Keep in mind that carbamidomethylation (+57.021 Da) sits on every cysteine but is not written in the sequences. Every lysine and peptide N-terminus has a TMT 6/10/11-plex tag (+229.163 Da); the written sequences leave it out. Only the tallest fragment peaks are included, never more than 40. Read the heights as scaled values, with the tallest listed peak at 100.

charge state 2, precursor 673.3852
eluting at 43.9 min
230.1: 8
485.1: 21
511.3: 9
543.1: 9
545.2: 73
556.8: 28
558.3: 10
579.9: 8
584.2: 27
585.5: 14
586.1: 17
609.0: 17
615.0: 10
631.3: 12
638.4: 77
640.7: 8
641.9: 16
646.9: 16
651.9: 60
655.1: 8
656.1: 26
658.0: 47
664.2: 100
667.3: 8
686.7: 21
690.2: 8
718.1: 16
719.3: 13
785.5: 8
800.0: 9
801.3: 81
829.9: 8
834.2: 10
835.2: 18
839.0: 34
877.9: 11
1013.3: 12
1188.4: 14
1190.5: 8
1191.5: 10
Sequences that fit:
1. SIQQDVLGTR (very likely)
Modifications: only the fixed ones
Elemental formula: C54[13C]4H101N16[15N]O19
Mass error: -0.4 ppm
Bonds covered: 3 of 9
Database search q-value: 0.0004
Taxon: Mus musculus
Observed mass: 1344.756 Da
Residues the ladder does not order: S1-Q3, Q4-D5, V6-L7, G8-R10
Labelled peaks: 545.2 = y_5, 558.3 = b_3, 664.2 = prec-H2O(2+), 801.3 = b_5, 1013.3 = b_7

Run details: The sample was obtained from Mus musculus. The peptides come from proteins digested with trypsin. How were the ions fragmented? By CID. Expect fragment mass errors of up to 0.5 m/z.